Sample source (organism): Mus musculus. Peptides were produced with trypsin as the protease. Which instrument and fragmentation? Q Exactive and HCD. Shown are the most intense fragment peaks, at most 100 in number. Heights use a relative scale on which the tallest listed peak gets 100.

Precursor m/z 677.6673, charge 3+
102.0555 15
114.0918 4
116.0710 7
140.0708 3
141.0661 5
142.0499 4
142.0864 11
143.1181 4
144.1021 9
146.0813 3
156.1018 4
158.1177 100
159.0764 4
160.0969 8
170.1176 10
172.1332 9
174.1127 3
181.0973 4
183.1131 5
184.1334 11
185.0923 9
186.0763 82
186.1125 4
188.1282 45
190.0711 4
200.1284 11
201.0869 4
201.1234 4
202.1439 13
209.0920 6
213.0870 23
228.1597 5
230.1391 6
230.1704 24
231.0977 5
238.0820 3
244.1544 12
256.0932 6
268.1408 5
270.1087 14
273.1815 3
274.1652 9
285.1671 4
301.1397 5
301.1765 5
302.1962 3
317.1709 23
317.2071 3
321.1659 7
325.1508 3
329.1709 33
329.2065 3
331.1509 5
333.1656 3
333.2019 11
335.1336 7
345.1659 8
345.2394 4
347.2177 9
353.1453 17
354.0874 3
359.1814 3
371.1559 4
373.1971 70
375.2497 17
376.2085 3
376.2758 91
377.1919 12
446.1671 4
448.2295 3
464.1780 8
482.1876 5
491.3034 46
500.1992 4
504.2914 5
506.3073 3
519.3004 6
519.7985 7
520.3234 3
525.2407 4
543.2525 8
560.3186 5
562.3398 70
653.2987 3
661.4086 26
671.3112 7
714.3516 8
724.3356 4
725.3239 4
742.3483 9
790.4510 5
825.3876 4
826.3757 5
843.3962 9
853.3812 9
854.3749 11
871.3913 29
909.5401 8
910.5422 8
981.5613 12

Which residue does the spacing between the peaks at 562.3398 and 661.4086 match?
The residue mass of valine (V) is 99.0684, which matches the gap of 99.0688.

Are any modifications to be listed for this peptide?
Yes. To report: a TMT 6/10/11-plex tag on K16.

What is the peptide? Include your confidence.
QREEQAEPDGTEVADK[TMT6plex], very high

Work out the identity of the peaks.
102.0555: Imm-E
230.1704: whole tag
268.1408: b2-NH3
270.1087: internal-PDG
285.1671: b2
371.1559: internal-PDGT
376.2758: y1
491.3034: y2
500.1992: internal-PDGTE
525.2407: b4-H2O
543.2525: b4
562.3398: y3
653.2987: b5-H2O
661.4086: y4
671.3112: b5
714.3516: a6
724.3356: b6-H2O
725.3239: b6-NH3
742.3483: b6
790.4510: y5
843.3962: a7
853.3812: b7-H2O
871.3913: b7